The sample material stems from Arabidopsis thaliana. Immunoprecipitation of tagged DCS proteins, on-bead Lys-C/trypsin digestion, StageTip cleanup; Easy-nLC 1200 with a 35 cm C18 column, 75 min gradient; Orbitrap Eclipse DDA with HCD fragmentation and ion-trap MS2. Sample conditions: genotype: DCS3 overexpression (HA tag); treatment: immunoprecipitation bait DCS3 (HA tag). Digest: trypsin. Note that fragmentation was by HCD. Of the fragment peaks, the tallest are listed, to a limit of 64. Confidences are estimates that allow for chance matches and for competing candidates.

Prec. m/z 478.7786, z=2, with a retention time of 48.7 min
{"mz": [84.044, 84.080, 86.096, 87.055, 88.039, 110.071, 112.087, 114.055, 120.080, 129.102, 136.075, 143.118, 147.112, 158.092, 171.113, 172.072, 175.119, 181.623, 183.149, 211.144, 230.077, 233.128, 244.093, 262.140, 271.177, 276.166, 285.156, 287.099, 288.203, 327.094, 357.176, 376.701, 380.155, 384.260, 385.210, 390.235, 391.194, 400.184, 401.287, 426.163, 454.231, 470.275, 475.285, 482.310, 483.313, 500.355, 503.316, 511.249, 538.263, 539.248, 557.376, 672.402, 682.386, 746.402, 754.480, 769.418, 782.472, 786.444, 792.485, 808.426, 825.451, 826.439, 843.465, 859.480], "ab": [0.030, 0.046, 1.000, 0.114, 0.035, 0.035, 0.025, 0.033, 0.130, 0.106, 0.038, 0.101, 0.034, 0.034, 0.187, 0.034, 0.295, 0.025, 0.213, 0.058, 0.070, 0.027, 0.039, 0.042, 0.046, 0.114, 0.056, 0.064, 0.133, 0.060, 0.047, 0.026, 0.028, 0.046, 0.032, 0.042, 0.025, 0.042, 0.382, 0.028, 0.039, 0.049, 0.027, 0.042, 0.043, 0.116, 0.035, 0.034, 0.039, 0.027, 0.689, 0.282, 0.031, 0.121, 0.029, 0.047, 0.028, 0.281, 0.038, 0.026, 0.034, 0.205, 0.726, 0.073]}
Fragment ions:
  175.119 y1
  288.203 y2
  401.287 y3
  500.355 y4
  557.376 y5
  672.402 y6
  786.444 y7
  843.465 y8
  171.113 b2
  285.156 b3
  400.184 b4
  158.092 y1-NH3
  271.177 y2-NH3
  384.260 y3-NH3
  769.418 y7-NH3
  385.210 y7-NH3++
  825.451 y8-H2O
  826.439 y8-NH3
  538.263 b6-H2O
  539.248 b6-NH3
  143.118 a2
  172.072 internal GN
  230.077 internal ND
  287.099 internal GND
  86.096 immonium L/I
  87.055 immonium N
  88.039 immonium D
  112.087 immonium R-NH3
Best hit: LGNDGVLLR
Confidence in the match: 99%
PTMs: none
Molecular formula: C41H73N13O13
Monoisotopic mass: 955.5451 Da
Share of listed intensity explained: 74%
Bonds covered: 8 of 8
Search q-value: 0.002
Observed mass: 955.543 Da
Peptide ends: one end was not made by the enzyme
Residues the ladder does not order: none